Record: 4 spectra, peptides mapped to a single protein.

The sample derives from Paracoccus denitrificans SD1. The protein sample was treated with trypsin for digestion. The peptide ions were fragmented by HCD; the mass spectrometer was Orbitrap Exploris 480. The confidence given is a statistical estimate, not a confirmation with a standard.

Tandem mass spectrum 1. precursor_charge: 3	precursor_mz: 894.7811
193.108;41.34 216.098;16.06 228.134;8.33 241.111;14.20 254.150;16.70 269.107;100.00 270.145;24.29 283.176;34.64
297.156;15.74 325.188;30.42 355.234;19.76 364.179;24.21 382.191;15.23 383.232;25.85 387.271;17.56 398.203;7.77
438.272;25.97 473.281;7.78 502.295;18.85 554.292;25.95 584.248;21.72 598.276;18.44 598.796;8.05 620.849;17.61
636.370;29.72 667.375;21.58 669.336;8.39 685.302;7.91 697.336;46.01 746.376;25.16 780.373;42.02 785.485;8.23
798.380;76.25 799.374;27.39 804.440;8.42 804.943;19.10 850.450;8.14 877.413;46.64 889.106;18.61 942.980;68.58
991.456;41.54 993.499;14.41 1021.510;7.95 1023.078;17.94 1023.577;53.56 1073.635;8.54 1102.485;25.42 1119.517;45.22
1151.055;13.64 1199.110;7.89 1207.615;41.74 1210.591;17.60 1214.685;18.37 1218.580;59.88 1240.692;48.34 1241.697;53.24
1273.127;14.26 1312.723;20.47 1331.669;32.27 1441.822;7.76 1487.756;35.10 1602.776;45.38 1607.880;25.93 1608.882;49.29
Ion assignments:
* 387.271 = y3 +VIR
* 502.295 = y4 +D
* 746.376 = y6 +ED
* 877.413 = y7 +M
* 991.456 = y8 +N
* 1119.517 = y9 +Q
* 1218.580 = y10 +V
* 1331.669 = y11 +I
* 1487.756 = y13 +GV
* 1602.776 = y14 +D
* 942.980 = y17^2+ +PGK
* 993.499 = y18^2+ +T
* 1151.055 = y21^2+ +SDL
* 1207.615 = y22^2+ +L
* 1273.127 = y23^2+ +M
* 269.107 = b2 +HM
* 382.191 = b3 +L
* 584.248 = b5 +SD
* 697.336 = b6 +L
* 798.380 = b7 +T
* 1102.485 = y9-17
* 1199.110 = y22-17^2+
* 364.179 = b3-18
* 780.373 = b7-18
* 241.111 = a2
* 669.336 = a6
* 889.106 = prec-17^3+
* 228.134 = int(VQ)
* 283.176 = int(PGK)
* 398.203 = int(PGKD)
* 554.292 = int(PGKDGV)
Shortlist:
1. HMLSDLTPGKDGVIVQNMEDDVIR, 99%

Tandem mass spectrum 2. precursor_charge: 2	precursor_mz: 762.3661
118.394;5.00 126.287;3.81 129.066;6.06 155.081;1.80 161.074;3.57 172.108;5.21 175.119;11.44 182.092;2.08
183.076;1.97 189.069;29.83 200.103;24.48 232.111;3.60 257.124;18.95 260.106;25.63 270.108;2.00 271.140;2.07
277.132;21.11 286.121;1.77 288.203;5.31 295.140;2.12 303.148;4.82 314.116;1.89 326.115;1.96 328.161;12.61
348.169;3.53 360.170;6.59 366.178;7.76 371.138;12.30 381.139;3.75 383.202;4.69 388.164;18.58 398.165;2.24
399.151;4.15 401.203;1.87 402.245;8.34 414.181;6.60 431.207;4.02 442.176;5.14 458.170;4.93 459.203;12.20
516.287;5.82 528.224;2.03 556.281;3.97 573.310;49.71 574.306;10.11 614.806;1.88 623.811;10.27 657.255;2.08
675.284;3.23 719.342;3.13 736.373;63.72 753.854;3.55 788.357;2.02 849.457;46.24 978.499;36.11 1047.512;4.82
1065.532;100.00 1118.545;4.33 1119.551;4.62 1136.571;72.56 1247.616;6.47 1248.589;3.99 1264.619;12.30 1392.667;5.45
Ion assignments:
* 175.119 = y1 +R
* 288.203 = y2 +I
* 402.245 = y3 +N
* 516.287 = y4 +N
* 573.310 = y5 +G
* 736.373 = y6 +Y
* 849.457 = y7 +L
* 978.499 = y8 +E
* 1065.532 = y9 +S
* 1136.571 = y10 +A
* 1264.619 = y11 +Q
* 189.069 = b2 +MG
* 260.106 = b3 +A
* 388.164 = b4 +Q
* 459.203 = b5 +A
* 788.357 = b8 +SEL
* 556.281 = y5-17
* 719.342 = y6-17
* 1047.512 = y9-18
* 1119.551 = y10-17
* 623.811 = y11-18^2+
* 371.138 = b4-17
* 442.176 = b5-17
* 528.224 = b6-18
* 161.074 = a2
* 232.111 = a3
* 360.170 = a4
* 431.207 = a5
* 753.854 = prec-17^2+
* 129.066 = int(GA)
* 172.108 = int(AQ-28)
* 200.103 = int(AQ)
* 257.124 = int(GAQ)
* 271.140 = int(AQA)
* 328.161 = int(GAQA)
* 401.203 = int(ASEL)
Shortlist:
1. MGAQASELYGNNIR, 99%

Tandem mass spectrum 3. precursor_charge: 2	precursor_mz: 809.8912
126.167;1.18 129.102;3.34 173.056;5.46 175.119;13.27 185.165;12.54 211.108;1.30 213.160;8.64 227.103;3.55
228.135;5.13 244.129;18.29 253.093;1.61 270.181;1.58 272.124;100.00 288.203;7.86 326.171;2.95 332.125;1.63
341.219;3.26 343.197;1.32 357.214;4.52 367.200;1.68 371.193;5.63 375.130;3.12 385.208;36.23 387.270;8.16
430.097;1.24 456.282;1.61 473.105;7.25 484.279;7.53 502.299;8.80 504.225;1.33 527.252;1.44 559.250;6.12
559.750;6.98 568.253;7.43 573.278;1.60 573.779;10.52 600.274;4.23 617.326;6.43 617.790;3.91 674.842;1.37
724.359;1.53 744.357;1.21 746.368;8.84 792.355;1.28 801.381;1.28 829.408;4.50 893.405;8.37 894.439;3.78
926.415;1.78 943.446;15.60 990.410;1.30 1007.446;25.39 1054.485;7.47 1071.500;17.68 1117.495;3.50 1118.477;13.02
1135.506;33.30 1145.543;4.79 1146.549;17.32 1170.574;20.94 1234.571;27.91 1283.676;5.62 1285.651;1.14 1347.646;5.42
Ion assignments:
* 175.119 = y1 +R
* 288.203 = y2 +I
* 387.270 = y3 +V
* 502.299 = y4 +D
* 617.326 = y5 +D
* 746.368 = y6 +E
* 893.405 = y7 +M[Oxidation]
* 1007.446 = y8 +N
* 504.225 = y8^2+
* 1135.506 = y9 +Q
* 568.253 = y9^2+
* 1234.571 = y10 +V
* 617.790 = y10^2+
* 1347.646 = y11 +I
* 173.056 = b2 +DG
* 272.124 = b3 +V
* 385.208 = b4 +I
* 484.279 = b5 +V
* 829.408 = y7-64
* 943.446 = y8-64
* 1071.500 = y9-64
* 1118.477 = y9-17
* 559.250 = y9-18^2+
* 1170.574 = y10-64
* 367.200 = b4-18
* 244.129 = a3
* 357.214 = a4
* 456.282 = a5
* 801.381 = prec-17^2+
* 185.165 = int(VI-28)
* 213.160 = int(VI)
* 228.135 = int(VQ)
* 270.181 = int(GVI)
* 341.219 = int(IVQ)
* 559.750 = y9-18^2+ isotope
Shortlist:
1. DGVIVQNM[Oxidation]EDDVIR, 99%

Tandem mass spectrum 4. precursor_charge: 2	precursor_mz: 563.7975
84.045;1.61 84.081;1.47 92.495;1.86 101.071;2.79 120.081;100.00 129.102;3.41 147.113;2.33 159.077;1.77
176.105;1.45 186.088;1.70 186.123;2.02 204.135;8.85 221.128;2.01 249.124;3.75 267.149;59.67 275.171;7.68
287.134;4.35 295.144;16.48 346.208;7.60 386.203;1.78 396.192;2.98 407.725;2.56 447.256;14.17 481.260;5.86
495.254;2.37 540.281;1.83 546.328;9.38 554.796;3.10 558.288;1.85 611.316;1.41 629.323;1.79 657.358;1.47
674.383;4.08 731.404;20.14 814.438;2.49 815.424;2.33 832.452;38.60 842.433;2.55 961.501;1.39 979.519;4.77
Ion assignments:
* 147.113 = y1 +K
* 204.135 = y2 +G
* 275.171 = y3 +A
* 346.208 = y4 +A
* 447.256 = y5 +T
* 546.328 = y6 +V
* 674.383 = y7 +Q
* 731.404 = y8 +G
* 832.452 = y9 +T
* 979.519 = y10 +F
* 295.144 = b2 +FF
* 396.192 = b3 +T
* 129.102 = y1-18
* 186.123 = y2-18
* 657.358 = y7-17
* 814.438 = y9-18
* 815.424 = y9-17
* 407.725 = y9-18^2+
* 961.501 = y10-18
* 481.260 = y10-18^2+
* 267.149 = a2
* 554.796 = prec-18^2+
* 159.077 = int(TG)
* 186.088 = int(GQ)
* 221.128 = int(FT-28)
* 249.124 = int(FT)
* 287.134 = int(TGQ)
* 386.203 = int(TGQV)
* 84.045 = imm Q-17
* 84.081 = imm K-17
* 101.071 = imm Q
* 120.081 = imm F
Shortlist:
1. FFTGQVTAAGK, 99%

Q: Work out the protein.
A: NAD(P) transhydrogenase subunit alpha (Pden_4048, A1B9C0).

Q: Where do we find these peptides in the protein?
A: FFTGQVTAAGK (154-164), MGAQASELYGNNIR (324-337), HMLSDLTPGKDGVIVQNMEDDVIR (338-361), DGVIVQNMEDDVIR (348-361).

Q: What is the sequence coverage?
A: Coverage = 49/524 residues = 9%.